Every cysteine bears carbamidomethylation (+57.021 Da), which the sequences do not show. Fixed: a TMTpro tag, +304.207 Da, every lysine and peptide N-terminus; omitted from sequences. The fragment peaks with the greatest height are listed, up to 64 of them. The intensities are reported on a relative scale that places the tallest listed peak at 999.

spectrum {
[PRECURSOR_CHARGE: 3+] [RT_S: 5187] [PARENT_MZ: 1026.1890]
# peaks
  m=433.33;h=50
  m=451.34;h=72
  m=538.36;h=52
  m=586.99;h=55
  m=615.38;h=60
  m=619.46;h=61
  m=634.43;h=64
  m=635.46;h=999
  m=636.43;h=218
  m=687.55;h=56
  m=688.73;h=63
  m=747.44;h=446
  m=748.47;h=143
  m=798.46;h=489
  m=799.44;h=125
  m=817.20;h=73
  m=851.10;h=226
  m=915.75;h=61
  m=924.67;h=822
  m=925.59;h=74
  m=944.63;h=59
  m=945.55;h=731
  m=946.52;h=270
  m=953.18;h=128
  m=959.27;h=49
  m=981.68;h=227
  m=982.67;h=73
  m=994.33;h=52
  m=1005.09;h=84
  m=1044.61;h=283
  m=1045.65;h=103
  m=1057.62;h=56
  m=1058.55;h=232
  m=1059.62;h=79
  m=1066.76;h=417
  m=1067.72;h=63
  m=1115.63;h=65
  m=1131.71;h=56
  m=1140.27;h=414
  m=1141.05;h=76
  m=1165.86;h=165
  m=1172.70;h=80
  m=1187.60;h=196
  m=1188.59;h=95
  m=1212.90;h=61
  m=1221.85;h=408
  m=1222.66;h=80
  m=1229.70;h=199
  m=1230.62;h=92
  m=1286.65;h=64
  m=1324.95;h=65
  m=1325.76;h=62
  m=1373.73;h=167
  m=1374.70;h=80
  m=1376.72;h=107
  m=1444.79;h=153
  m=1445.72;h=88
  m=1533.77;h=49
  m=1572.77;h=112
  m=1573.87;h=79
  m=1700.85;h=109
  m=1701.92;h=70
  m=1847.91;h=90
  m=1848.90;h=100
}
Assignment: QWQPDVEWAQQFGGAVM(+15.99)YPSK [99%]
Modifications: oxidation on M17
Molecular formula: C129[13C]14H208N30[15N]4O39S
Error: +1.4 ppm
Matched intensity: 87%
Backbone bonds with an ion: 17 of 20
Source protein: NADH dehydrogenase [ubiquinone] iron-sulfur protein 2, mitochondrial (NDUFS2, O75306)
Location: 36-56
Taxon: Homo sapiens
Order not shown by the fragments: Q1-W2, P4-V6
What each peak is: y1 at 451.34, y2 at 538.36, y8^2+ at 586.99, y9^2+ at 615.38, b2 at 619.46, y3 at 635.46, y3 M+1 at 636.43, b3 at 747.44, b3 M+1 at 748.47, y4 at 798.46, y4 M+1 at 799.44, y12^2+ at 817.20, b11^2+ at 851.10, b12^2+ at 924.67, y5 at 945.55, y5 M+1 at 946.52, b13^2+ at 953.18, b14^2+ at 981.68, y6 at 1044.61, y6 M+1 at 1045.65, b16-H2O^2+ at 1057.62, b6 at 1058.55, b16^2+ at 1066.76, y7 at 1115.63, b17^2+ at 1140.27, y18^2+ at 1165.86, y8 at 1172.70, b7 at 1187.60, b7 M+1 at 1188.59, b18^2+ at 1221.85, y9 at 1229.70, y9 M+1 at 1230.62, b8 at 1373.73, b8 M+1 at 1374.70, y10 at 1376.72, b9 at 1444.79, b9 M+1 at 1445.72, b10 at 1572.77, b10 M+1 at 1573.87, b11 at 1700.85, b11 M+1 at 1701.92, b12 at 1847.91, b12 M+1 at 1848.90

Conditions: The sample was sourced from Homo sapiens. The protein sample was treated with trypsin for digestion. Instrument = Orbitrap Eclipse; fragmentation = CID. Fragment tolerance: 0.5 m/z.